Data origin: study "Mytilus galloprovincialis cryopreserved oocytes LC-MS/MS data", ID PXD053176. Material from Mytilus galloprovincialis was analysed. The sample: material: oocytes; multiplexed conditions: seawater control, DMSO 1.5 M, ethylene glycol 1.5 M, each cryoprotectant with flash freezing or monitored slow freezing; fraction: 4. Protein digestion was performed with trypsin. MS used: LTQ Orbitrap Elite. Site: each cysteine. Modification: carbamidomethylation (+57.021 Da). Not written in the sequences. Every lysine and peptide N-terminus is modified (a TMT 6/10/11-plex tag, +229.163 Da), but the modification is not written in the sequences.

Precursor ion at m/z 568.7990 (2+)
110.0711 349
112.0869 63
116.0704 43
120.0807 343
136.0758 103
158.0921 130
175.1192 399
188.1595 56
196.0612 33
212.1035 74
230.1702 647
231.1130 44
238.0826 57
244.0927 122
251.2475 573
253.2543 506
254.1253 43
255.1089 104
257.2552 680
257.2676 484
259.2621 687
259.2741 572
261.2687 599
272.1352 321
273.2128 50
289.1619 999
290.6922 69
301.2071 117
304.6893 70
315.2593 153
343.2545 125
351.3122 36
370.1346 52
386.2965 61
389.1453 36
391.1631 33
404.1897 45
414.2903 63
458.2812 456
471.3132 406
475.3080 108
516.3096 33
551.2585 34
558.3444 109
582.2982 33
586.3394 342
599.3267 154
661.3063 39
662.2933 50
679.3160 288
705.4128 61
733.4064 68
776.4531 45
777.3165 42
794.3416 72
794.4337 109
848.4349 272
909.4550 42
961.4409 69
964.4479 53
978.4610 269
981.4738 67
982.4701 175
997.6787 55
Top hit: LDQFDNR
Assignment confidence: 99%
Formula: C46[13C]4H78N13[15N]O16 | Calculated mass: 1135.5825 Da | Precursor mass error: +0.9 ppm | Cleavages seen: 6 of 6 | Source protein: Uncharacterized protein (MGAL_10B060635, A0A8B6GB76) | Measured neutral mass: 1135.583 Da
What each peak is:
110.0711 349 ?
112.0869 63 imm R-NH3
116.0704 43 ?
120.0807 343 imm F
136.0758 103 ?
158.0921 130 y1-NH3
175.1192 399 y1
188.1595 56 ?
196.0612 33 ?
212.1035 74 ?
230.1702 647 whole tag
231.1130 44 ?
238.0826 57 ?
244.0927 122 ?
251.2475 573 ?
253.2543 506 ?
254.1253 43 ?
255.1089 104 ?
257.2552 680 ?
257.2676 484 ?
259.2621 687 ?
259.2741 572 ?
261.2687 599 ?
272.1352 321 y2-NH3
273.2128 50 ?
289.1619 999 y2
290.6922 69 ?
301.2071 117 ?
304.6893 70 ?
315.2593 153 a1
343.2545 125 b1
351.3122 36 ?
370.1346 52 ?
386.2965 61 ?
389.1453 36 ?
391.1631 33 int DQF
404.1897 45 y3
414.2903 63 ?
458.2812 456 b2
471.3132 406 ?
475.3080 108 ?
516.3096 33 ?
551.2585 34 y4
558.3444 109 a3
582.2982 33 ?
586.3394 342 b3
599.3267 154 ?
661.3063 39 y5-H2O
662.2933 50 y5-NH3
679.3160 288 y5
705.4128 61 a4
733.4064 68 b4
776.4531 45 ?
777.3165 42 y6-NH3
794.3416 72 y6
794.4337 109 ?
848.4349 272 b5
909.4550 42 ?
961.4409 69 ?
964.4479 53 ?
978.4610 269 ?
981.4738 67 ?
982.4701 175 ?
997.6787 55 ?